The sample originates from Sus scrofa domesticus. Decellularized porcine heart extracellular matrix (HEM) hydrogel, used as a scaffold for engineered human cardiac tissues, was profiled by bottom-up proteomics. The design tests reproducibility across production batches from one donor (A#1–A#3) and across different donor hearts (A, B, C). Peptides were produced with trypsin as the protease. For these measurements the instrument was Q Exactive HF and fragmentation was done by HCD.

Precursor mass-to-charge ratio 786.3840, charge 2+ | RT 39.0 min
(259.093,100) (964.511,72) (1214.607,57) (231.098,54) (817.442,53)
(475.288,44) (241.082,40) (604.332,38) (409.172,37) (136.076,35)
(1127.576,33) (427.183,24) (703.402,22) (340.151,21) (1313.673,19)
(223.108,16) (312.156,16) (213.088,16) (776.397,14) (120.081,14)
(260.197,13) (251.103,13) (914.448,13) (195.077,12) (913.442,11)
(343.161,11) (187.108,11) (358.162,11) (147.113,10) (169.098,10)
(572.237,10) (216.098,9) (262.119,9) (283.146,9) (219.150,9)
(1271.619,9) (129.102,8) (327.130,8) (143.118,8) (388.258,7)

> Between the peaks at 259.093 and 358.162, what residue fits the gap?
Delta = 99.069; match: valine (V) (residue mass 99.068).

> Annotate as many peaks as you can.
147.113: y1
260.197: y2
388.258: y3
475.288: y4
604.332: y5
703.402: y6
817.442: y7
964.511: y8
1127.576: y9
1214.607: y10
1313.673: y11
259.093: b2
358.162: b3
129.102: y1-H2O
241.082: b2-H2O
340.151: b3-H2O
427.183: b4-H2O
231.098: a2
169.098: internal VS-H2O
187.108: internal VS
216.098: internal SQ
223.108: internal SY-CO
251.103: internal SY
262.119: internal FN
343.161: internal NVE
120.081: immonium F
136.076: immonium Y

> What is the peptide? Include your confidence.
EEVSYFNVESQLK, 99%

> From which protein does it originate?
Titin (A0A8D0P1X1), residues 4280 to 4292; it is shared, with other genes numbering 17.

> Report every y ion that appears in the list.
y1, y2, y3, y4, y5, y6, y7, y8, y9, y10 and y11.

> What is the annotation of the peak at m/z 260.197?
Assignment for m/z 260.197: y2, i.e. the last 2 residues (LK), charge 1+.

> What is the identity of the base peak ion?
That peak, m/z 259.093, is b2: the first 2 residues (EE), charge 1+.